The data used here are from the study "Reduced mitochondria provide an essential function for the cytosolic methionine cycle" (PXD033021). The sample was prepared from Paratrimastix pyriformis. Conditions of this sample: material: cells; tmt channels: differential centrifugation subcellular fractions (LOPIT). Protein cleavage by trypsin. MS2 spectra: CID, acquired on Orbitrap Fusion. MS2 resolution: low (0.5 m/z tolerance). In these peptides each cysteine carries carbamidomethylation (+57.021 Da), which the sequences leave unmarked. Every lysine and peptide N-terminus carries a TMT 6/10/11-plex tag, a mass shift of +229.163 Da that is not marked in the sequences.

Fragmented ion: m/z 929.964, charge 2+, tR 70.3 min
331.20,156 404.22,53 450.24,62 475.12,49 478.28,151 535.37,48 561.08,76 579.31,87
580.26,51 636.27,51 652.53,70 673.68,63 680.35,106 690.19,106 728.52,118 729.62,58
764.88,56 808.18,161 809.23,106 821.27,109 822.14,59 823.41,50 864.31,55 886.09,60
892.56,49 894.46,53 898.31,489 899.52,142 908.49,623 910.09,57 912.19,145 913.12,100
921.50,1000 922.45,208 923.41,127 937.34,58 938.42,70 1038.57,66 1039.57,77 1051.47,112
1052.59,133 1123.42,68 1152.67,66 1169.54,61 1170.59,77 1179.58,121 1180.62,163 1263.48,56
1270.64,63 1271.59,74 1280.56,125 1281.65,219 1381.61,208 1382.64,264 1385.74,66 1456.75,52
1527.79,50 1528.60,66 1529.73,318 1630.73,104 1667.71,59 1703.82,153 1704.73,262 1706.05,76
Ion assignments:
| m/z | ion |
|---|---|
| 404.22 | y(4) |
| 475.12 | y(5) |
| 690.19 | y(7) |
| 821.27 | y(8) |
| 922.45 | y(9) |
| 1051.47 | y(10) |
| 1179.58 | y(11) |
| 1280.56 | y(12) |
| 1381.61 | y(13) |
| 1528.60 | y(14) |
| 764.88 | y(14)^2 |
| 331.20 | b(1) |
| 478.28 | b(2) |
| 579.31 | b(3) |
| 680.35 | b(4) |
| 937.34 | b(6) |
| 1038.57 | b(7) |
| 1169.54 | b(8) |
| 1270.64 | b(9) |
| 1263.48 | y(12)-17 |
| 1152.67 | b(8)-17 |
| 1667.71 | b(14)-17 |
| 450.24 | a(2) |
| 822.14 | y(8) isotope |
| 923.41 | y(9) isotope |
Interpretation: TFTTQETMTNAASAR [0.99]
Modified residues: only the fixed ones | Cleavages seen: 11 of 14 | Protein: Glucose-6-phosphate isomerase (GPI, A0SNW8) | Observed mass: 1857.913 Da | Residues the ladder does not order: A12-R15